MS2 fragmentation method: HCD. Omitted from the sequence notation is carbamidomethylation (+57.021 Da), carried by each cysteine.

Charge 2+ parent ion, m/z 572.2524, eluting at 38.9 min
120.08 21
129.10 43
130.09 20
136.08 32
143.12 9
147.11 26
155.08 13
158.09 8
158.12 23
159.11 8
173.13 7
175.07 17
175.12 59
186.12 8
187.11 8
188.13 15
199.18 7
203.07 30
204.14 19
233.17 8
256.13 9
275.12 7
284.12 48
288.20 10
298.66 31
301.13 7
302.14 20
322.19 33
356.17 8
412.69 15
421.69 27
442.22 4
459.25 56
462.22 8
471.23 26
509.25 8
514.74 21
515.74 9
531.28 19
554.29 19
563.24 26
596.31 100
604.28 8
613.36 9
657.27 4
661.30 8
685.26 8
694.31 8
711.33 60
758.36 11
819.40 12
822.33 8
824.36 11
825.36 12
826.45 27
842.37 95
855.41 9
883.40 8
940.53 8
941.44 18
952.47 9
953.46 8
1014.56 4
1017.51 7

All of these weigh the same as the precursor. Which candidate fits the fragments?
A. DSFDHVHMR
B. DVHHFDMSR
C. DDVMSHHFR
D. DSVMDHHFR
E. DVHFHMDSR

D. b and y ions matched in the spectrum: 5 for A, 2 for B, 8 for C, 16 for D and 2 for E.

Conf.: firm, 99%
Fragment annotation:
y4 596.31
y6 842.37
y5 711.33
y1 175.12
y3 459.25
b3-H2O 284.12
y2 322.19
y4(2+) 298.66
b2 203.07
y6(2+) 421.69
y7(2+) 471.23
y8(2+) 514.74
imm F 120.08
b3 302.14
y7 941.44
a2 175.07
y6-H2O(2+) 412.69
y6-H2O 824.36
int. SV 187.11
y5(2+) 356.17
int. SV-CO 159.11
b7 822.33
y7-H2O(2+) 462.22
y5-NH3 694.31
b6 685.26
y1-NH3 158.09
int. HH 275.12
y3-NH3 442.22
a6 657.27